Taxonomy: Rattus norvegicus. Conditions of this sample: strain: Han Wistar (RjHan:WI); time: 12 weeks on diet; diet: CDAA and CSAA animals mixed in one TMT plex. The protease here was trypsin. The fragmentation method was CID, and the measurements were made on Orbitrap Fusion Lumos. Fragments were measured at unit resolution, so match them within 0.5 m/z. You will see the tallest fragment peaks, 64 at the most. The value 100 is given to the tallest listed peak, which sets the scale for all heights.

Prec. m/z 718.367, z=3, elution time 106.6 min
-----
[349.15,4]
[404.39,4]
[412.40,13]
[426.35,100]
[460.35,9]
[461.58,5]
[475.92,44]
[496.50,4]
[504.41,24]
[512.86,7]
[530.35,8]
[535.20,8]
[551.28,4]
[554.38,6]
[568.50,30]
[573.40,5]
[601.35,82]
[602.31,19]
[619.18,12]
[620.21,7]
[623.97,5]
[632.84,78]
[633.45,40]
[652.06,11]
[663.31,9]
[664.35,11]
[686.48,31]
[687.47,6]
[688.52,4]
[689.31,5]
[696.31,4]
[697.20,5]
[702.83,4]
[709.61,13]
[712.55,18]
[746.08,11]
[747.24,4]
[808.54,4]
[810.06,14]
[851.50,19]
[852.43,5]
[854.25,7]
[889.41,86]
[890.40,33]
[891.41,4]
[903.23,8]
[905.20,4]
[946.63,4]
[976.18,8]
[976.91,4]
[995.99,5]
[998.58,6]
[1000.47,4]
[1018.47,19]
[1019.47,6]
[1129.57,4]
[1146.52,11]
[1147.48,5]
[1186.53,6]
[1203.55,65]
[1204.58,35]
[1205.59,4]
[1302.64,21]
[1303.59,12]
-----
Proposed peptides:
- (tmt)-ATQAIHVGQEPEQWSSR, 0.99
Modifications: a TMT 6/10/11-plex tag on the N-terminus | Elemental formula: C90[13C]4H146N27[15N]O30 | Calculated mass: 2152.0864 Da | Backbone bonds with an ion: 11 of 16 | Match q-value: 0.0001 | Species: Rattus norvegicus | Precursor neutral mass: 2152.079 Da | Stretches of unproven order: A1-Q3, I5-H6, P11-E12, S16-R17
Interpreted peaks: 349.15: y3, 426.35: b6^2, 475.92: b7^2, 504.41: b8^2, 530.35: b3, 535.20: y4, 568.50: b9^2, 573.40: a4, 601.35: b4, 623.97: b10-H2O^2, 632.84: b10^2, 652.06: y11^2, 663.31: y5, 686.48: a5, 712.55: p-H2O^3, 746.08: b12^2, 810.06: b13^2, 851.50: b6, 852.43: b6+i, 889.41: y7, 890.40: y7+i, 946.63: b15^2, 1000.47: y8-H2O, 1018.47: y8, 1019.47: y8+i, 1146.52: y9, 1147.48: y9+i, 1186.53: y10-NH3, 1203.55: y10, 1204.58: y10+i, 1302.64: y11, 1303.59: y11+i